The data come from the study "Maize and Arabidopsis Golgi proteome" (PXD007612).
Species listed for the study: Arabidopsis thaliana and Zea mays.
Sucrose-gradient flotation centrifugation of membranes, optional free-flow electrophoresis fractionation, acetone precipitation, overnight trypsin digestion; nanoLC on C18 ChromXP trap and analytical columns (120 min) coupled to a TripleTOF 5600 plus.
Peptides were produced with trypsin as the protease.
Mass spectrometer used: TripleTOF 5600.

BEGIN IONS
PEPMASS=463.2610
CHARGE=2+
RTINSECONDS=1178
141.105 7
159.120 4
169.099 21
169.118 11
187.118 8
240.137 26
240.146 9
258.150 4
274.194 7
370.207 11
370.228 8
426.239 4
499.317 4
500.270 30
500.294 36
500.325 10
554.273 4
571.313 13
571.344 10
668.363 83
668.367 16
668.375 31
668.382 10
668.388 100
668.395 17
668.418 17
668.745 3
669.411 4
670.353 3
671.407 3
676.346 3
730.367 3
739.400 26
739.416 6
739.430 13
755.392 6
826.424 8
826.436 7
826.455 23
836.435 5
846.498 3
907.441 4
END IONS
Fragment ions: 274.194 (y2 +VR), 500.294 (y4 +PE), 571.313 (y5 +A), 668.375 (y6 +P), 739.416 (y7 +A), 370.207 (y7(2+)), 826.436 (y8 +S), 258.150 (b3 +VSA), 426.239 (b5 +PA), 554.273 (y5-NH3), 169.099 (b2-H2O), 240.137 (b3-H2O), 159.120 (a2)
Sequence: VSAPAPEVR
Confidence in the match: 99%
Formula: C40H68N12O13
Theoretical neutral mass: 924.5029 Da
Explained intensity: 28%
Residues whose order the peaks leave open: P6-E7, V8-R9